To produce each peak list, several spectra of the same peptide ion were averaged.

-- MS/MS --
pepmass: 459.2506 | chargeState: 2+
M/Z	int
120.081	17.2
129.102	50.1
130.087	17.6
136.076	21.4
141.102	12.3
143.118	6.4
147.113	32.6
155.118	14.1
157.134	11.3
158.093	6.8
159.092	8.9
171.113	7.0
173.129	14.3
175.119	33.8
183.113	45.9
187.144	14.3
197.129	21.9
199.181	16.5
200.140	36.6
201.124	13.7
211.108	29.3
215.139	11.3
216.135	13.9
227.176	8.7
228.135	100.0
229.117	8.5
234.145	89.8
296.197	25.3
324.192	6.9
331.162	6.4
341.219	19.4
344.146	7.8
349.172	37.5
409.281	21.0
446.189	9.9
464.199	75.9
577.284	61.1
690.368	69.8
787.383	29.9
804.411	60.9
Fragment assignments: 147.113: y1 +K; 234.145: y2 +S; 349.172: y3 +D; 464.199: y4 +D; 577.284: y5 +I; 690.368: y6 +L; 804.411: y7 +N; 228.135: b2 +IN; 341.219: b3 +L; 129.102: y1-H2O; 130.087: y1-NH3; 216.135: y2-H2O; 331.162: y3-H2O; 446.189: y4-H2O; 787.383: y7-NH3; 211.108: b2-NH3; 324.192: b3-NH3; 200.140: a2; 199.181: internal LI-CO; 201.124: internal ID-CO; 227.176: internal LI; 229.117: internal ID; 344.146: internal IDD
Interpretation: INLIDDSK
Chance of being right: 0.99
Modified residues: none
Formula: C39H68N10O15
Backbone bonds with an ion: 7 of 7
Residues whose order the peaks leave open: none

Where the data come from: The biological material was derived from Escherichia coli. Fragmentation by HCD.